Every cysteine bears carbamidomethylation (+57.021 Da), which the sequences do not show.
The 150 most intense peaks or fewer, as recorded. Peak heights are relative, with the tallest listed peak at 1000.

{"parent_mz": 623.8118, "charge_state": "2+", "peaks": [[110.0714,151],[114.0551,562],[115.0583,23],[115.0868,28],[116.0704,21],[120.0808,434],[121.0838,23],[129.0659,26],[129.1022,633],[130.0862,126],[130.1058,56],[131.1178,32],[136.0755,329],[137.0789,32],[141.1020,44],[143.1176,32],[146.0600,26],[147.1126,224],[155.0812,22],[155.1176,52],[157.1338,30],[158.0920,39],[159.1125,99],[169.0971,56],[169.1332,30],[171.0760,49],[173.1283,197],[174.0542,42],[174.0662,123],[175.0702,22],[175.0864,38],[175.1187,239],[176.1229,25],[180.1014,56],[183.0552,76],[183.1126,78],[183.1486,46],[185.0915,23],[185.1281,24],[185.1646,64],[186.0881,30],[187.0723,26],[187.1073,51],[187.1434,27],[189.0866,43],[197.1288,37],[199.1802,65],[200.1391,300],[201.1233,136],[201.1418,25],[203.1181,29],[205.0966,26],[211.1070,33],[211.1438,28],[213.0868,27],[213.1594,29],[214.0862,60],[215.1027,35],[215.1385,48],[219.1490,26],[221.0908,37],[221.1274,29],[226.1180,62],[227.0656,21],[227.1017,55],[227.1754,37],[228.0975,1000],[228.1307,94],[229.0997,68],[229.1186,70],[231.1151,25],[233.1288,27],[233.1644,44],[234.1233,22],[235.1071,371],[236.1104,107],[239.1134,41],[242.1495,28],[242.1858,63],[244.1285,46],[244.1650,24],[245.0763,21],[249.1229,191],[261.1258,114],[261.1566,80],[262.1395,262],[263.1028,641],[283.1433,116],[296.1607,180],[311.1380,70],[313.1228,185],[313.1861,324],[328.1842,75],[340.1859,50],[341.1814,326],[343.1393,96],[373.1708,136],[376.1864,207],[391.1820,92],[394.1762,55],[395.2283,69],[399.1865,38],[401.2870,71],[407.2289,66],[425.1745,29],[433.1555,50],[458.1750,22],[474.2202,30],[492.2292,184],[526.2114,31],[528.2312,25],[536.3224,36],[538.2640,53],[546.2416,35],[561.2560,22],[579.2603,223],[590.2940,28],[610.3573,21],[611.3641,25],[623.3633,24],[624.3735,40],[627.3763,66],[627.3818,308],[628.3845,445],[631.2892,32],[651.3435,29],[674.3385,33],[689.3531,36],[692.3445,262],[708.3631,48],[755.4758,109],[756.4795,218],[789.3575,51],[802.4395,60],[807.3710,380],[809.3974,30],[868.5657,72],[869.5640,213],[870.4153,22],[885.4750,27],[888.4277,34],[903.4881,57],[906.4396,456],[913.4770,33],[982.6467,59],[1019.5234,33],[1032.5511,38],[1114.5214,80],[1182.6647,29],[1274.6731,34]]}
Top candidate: [+42.0106]-ANIVDLSTEDK
Confidence: 99%
Runners-up: none
Chemical formula: C52H87N13O22 | Theoretical neutral mass: 1245.6089 Da | Order not fixed by the main ion series: none
Assigned peaks: y1 (147.1126), y2 (262.1395), y3 (391.1820), y4 (492.2292), y5 (579.2603), y6 (692.3445), y7 (807.3710), y8 (906.4396), y9 (1019.5234), b1 (114.0551), b2 (228.0975), b3 (341.1814), y1-H2O (129.1022), y1-NH3 (130.0862), y2-H2O (244.1285), y3-H2O (373.1708), y4-H2O (474.2202), y5-H2O (561.2560), y6-H2O (674.3385), y7-H2O (789.3575), y8-H2O (888.4277), a3 (313.1861), internal IVD (328.1842), internal STED (433.1555), b1 isotope (115.0583), y1-H2O isotope (130.1058), b2 isotope (229.0997)

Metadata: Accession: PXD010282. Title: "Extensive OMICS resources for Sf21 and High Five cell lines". Species in the dataset: Spodoptera frugiperda and Trichoplusia ni. Recorded for this sample: strain: Sf21; material: cells; extract: tryptic peptides, high pH reversed-phase prefractionated; method: MaxQuant Andromeda peak list, HCD FTMS. Digested with trypsin. Multiply charged fragments may be listed at their singly charged m/z, since the data were charge-deconvoluted.